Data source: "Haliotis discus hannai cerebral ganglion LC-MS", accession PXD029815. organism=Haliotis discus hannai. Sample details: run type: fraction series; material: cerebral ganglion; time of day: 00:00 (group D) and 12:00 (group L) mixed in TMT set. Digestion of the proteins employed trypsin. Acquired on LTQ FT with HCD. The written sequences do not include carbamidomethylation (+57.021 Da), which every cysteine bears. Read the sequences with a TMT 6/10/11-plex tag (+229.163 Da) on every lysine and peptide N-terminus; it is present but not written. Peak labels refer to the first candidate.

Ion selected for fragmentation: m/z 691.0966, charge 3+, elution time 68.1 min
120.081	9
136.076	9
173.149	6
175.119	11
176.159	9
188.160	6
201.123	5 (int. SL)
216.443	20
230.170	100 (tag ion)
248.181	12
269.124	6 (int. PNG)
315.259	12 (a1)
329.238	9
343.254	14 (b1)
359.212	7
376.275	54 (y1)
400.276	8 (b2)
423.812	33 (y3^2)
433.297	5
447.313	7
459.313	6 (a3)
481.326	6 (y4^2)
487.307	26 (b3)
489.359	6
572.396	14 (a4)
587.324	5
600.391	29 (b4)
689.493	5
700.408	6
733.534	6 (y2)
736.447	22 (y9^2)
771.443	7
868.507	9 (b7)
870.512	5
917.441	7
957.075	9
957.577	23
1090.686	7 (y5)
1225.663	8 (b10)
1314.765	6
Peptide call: LGSLPNGIEDIKK
Confidence: 0.99
Chemical formula: C85[13C]12H166N19[15N]3O26 | Explained intensity: 66% | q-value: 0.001 | Protein: non-specific serine/threonine protein kinase (S6K, A0A8F5XZH4) | Position in protein: 255-267 | Residues whose order the peaks leave open: P5-G7